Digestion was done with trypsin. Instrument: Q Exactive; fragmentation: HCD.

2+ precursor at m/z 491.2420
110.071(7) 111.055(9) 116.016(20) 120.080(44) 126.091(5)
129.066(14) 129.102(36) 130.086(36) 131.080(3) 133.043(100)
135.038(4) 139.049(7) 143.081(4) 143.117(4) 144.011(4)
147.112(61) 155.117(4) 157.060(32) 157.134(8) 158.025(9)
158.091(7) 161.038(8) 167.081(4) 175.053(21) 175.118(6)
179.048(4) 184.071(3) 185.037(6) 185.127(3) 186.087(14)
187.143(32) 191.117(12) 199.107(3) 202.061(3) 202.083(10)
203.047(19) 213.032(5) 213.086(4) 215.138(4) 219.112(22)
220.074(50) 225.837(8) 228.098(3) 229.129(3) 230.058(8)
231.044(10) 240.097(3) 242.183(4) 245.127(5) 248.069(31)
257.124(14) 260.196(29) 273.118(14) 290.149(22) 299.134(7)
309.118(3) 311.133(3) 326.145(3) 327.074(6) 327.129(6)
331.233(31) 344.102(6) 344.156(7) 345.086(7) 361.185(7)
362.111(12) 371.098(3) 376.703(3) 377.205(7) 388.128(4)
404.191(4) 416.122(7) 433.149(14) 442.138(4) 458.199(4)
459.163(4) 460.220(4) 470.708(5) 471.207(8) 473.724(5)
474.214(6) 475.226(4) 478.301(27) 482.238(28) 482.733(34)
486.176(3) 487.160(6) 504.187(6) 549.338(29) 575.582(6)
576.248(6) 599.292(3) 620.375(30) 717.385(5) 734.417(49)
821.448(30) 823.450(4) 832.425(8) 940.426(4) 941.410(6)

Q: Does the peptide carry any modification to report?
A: Yes, it is modified: carbamidomethylation on C1.

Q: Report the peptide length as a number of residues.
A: 9 residues long.

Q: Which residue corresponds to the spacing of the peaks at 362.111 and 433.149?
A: The gap comes to 71.038. The residue that fits is alanine (A), residue mass 71.037.

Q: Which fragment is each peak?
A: y1 (147.112), y2 (260.196), y3 (331.233), y4 (478.301), y5 (549.338), y6 (620.375), y7 (734.417), y8 (821.448), b2 (248.069), b3 (362.111), b4 (433.149), b5 (504.187), y1-H2O (129.102), y1-NH3 (130.086), y2-H2O (242.183), y7-NH3 (717.385), b2-H2O (230.058), b3-H2O (344.102), b3-NH3 (345.086), b4-NH3 (416.122), b5-H2O (486.176), b5-NH3 (487.160), a1 (133.043), a2 (220.074), precursor-H2O 2+ (482.238), precursor-NH3 2+ (482.733), AA internal (143.081), AL-CO internal (157.134), NA-CO internal (158.091), SN-H2O internal (184.071), AL internal (185.127), NA internal (186.087), AF-CO internal (191.117), SN internal (202.083), AF internal (219.112), NAA internal (257.124), SNA internal (273.118), AAF internal (290.149), SNAA internal (344.156), AAFA internal (361.185), NAAF internal (404.191), immonium F (120.080)

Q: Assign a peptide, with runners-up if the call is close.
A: C[+57.0215]SNAAFALK
Probability: 99%

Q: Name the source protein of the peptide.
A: AT-rich interactive domain-containing protein 2 (ARID2, Q68CP9), residues 82 to 90.

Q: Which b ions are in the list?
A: b2, b3, b4 and b5.

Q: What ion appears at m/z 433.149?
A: The peak at m/z 433.149 belongs to b4, i.e. the first 4 residues (CSNA), charge 1+.